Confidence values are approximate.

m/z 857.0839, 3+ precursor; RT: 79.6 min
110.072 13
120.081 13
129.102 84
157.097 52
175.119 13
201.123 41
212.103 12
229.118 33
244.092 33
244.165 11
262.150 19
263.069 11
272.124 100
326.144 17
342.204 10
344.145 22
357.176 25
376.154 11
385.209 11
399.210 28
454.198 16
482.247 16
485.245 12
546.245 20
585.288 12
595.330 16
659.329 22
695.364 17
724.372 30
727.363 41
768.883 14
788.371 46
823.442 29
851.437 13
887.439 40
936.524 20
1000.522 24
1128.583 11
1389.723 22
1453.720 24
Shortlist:
1) GVDLDQLLDM[+15.9949]PNNQLVELM[+15.9949]HSR	near certain, 99%
Error: -0.5 ppm
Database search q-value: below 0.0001
Neutral mass: 2568.230 Da
Residues whose order the peaks leave open: G1-V2, D5-M10, P11-N13
Interpreted peaks: b3 272.12 | a2 129.10 | b2 157.10 | y6 788.37 | internal DL-CO 201.12 | y12²⁺ 727.36 | y7 887.44 | internal DL 229.12 | internal DQ 244.09 | y6-CH4SO 724.37 | y7-CH4SO 823.44 | y3 399.21 | internal LDQ 357.18 | y12 1453.72 | y8 1000.52 | y12-CH4SO 1389.72 | internal DLD 344.15 | y5 659.33 | y8-CH4SO 936.52 | y4 546.25 | y2 262.15 | y12-CH4SO²⁺ 695.36 | internal PNN 326.14 | y4-CH4SO 482.25 | y5-CH4SO 595.33 | imm. H 110.07 | y1 175.12 | internal PN 212.10 | b4 385.21 | internal LDM[+15.9949] 376.15 | y9 1128.58 | internal DM[+15.9949] 263.07 | internal LLD 342.20

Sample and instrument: Species sampled: Drosophila melanogaster. The protein sample was treated with trypsin for digestion. Spectra from Q Exactive, fragmentation method HCD.